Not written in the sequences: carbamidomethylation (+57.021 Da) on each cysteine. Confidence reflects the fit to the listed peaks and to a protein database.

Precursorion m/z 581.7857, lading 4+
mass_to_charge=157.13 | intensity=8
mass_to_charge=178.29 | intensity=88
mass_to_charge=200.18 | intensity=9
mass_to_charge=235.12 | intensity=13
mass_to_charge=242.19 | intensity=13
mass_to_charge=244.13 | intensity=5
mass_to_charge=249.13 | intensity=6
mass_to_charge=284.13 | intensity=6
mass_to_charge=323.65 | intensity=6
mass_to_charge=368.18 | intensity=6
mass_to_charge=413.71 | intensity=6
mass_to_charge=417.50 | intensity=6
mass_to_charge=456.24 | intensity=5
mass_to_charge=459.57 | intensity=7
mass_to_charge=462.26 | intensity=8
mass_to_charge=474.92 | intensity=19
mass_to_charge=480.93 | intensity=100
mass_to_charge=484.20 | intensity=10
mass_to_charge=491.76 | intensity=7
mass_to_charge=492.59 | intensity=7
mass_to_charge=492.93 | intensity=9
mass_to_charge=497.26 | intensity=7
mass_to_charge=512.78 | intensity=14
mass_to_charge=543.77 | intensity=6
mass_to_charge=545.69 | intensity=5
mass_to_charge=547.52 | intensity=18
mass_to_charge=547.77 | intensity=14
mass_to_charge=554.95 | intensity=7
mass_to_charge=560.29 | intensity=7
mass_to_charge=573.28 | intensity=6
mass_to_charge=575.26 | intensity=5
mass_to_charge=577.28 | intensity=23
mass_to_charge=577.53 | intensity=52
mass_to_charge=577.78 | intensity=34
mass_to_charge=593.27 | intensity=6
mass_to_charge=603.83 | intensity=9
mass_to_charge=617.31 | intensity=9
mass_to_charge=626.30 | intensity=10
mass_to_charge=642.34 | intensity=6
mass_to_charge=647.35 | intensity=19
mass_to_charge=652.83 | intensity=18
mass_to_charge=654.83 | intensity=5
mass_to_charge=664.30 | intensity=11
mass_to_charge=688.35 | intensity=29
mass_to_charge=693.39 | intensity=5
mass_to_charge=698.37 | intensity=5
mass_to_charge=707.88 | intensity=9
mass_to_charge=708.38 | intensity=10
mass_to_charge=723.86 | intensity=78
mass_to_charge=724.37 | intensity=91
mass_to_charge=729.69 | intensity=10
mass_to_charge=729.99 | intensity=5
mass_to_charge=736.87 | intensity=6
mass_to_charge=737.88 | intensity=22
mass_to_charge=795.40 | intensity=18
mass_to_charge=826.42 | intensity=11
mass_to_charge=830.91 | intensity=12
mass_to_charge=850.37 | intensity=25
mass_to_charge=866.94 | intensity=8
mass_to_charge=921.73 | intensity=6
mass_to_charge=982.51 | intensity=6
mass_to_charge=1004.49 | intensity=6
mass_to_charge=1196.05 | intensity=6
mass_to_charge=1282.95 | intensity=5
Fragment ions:
y5 497.26
y5 2+ 249.13
y6 626.30
y8 826.42
y8 2+ 413.71
y10 982.51
y10 2+ 491.76
y11 2+ 560.29
y12 2+ 617.31
y13 2+ 652.83
y14 2+ 688.35
y15 2+ 737.88
y16 2+ 795.40
y17 2+ 830.91
y23 3+ 729.69
y23 4+ 547.52
b2 235.12
b6 593.27
b7 664.30
b8 2+ 368.18
b9 850.37
b6-H2O 575.26
b7-H2O 2+ 323.65
parent-H2O 4+ 577.28
parent-NH3 4+ 577.53
int(ATA) 244.13
int(PAD) 284.13
y23 4+ 13C 547.77
parent-NH3 4+ 13C 577.78
Leading candidate: HPADATAADVAANHGVSLEGHAGR (secure, 99%)
Mods: none | Formula: C96H150N34O34 | Calculated mass: 2323.1054 Da | Share of listed intensity explained: 40% | Bonds covered: 14 of 23 | Measured neutral mass: 2323.114 Da

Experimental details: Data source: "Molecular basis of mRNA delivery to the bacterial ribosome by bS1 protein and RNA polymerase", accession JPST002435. The sample was obtained from Escherichia coli. Peptides were generated by digestion with trypsin. The mass spectrometer used was Orbitrap Fusion Lumos, with HCD as the fragmentation method.